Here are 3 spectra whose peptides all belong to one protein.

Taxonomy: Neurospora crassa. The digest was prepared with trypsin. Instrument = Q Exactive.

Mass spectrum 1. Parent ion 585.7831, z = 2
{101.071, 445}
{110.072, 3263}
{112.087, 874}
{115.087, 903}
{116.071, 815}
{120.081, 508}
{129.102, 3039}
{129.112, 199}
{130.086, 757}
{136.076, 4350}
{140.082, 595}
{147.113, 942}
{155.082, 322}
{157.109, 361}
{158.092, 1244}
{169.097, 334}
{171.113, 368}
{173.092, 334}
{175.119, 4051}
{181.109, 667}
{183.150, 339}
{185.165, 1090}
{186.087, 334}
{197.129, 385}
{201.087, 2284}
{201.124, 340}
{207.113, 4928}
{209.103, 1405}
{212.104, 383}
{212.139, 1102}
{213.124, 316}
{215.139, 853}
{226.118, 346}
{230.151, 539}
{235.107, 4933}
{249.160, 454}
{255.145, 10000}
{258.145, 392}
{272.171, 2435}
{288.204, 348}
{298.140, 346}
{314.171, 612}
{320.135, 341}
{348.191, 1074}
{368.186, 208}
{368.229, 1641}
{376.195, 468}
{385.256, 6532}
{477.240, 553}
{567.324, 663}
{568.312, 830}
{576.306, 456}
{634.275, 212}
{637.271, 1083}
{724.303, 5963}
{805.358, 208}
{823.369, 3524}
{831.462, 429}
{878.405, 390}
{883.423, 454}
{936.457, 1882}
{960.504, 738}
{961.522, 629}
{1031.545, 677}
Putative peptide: AYLVSC(cam)TNSR
Confidence: very high
Interpreted peaks:
immonium R-NH3 112.087
immonium R 129.112
immonium Y 136.076
y1-H2O 157.109
y1-NH3 158.092
y1 175.119
a2 207.113
b2 235.107
b3 348.191
y3 376.195
y4 477.240
y5 637.271
y6 724.303
y7-H2O 805.358
y7 823.369
y8 936.457

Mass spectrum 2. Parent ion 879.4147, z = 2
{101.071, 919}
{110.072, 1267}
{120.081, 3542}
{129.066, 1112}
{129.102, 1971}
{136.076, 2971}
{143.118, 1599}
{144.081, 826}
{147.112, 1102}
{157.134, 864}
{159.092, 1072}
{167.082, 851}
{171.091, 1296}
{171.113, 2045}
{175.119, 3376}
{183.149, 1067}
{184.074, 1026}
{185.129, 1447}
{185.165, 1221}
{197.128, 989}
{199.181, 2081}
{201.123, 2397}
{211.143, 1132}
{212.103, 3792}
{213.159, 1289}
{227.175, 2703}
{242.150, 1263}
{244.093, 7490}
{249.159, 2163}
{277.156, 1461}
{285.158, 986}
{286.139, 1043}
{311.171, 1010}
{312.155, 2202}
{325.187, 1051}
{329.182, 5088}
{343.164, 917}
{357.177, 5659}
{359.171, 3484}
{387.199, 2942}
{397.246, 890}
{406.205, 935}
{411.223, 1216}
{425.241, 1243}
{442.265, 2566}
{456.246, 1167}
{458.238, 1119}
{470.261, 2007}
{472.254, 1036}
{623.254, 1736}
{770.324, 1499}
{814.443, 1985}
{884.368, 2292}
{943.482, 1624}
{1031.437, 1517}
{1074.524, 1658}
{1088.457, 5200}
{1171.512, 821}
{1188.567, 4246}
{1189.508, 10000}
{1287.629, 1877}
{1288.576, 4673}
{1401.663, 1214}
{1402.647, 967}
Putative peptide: AGDILVTGFNFGC(cam)GSSR
Confidence: very high
Interpreted peaks:
a2 101.071
immonium F 120.081
b2 129.066
y1 175.119
internal-LV-CO 185.165
internal-IL-CO 199.181
internal-VT 201.123
internal-LV 213.159
internal-IL 227.175
b3 244.093
internal-GDI 286.139
a4 329.182
b4 357.177
y4 406.205
a5 442.265
b5 470.261
y6 623.254
y7 770.324
y8 884.368
y9 1031.437
y10 1088.457
y11 1189.508
y12 1288.576
y13 1401.663

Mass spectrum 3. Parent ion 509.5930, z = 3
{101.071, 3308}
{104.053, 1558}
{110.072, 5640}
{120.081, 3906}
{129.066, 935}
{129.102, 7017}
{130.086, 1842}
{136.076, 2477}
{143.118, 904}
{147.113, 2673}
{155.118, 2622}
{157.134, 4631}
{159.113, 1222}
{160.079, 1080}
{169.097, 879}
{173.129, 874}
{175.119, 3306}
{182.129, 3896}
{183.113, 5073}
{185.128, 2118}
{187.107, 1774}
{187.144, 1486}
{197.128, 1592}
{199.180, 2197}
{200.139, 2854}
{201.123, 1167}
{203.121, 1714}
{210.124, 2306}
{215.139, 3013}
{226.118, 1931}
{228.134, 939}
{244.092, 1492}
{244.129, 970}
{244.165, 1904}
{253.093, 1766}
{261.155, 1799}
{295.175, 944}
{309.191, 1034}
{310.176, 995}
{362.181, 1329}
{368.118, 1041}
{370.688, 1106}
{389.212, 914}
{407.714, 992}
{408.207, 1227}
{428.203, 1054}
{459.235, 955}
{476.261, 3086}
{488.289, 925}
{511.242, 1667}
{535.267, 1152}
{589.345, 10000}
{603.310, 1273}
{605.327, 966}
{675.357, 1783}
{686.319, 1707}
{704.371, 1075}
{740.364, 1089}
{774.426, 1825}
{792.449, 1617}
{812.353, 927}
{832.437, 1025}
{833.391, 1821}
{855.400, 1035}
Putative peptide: QVVMTLDHDVQNK
Confidence: very high
Interpreted peaks:
a1 101.071
immonium M 104.053
immonium H 110.072
y1-H2O 129.102
y1-NH3 130.086
y1 147.113
a2 200.139
b2-H2O 210.124
b2 228.134
y2-NH3 244.129
y2 261.155
b3-H2O 309.191
b3-NH3 310.176
y6-NH3 2+ 362.181
internal-DHD 368.118
y6 2+ 370.688
y3 389.212
y7 2+ 428.203
y4 488.289
b9-H2O 2+ 511.242
y9 2+ 535.267
y5 603.310
y6 740.364
y7 855.400

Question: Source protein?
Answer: Homoaconitase, mitochondrial (lys-4, Q870W1).

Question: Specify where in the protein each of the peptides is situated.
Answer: QVVMTLDHDVQNK (134-146), AYLVSCTNSR (394-403), AGDILVTGFNFGCGSSR (657-673).

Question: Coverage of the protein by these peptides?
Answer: The protein has 784 residues and they cover 40 of them (5%).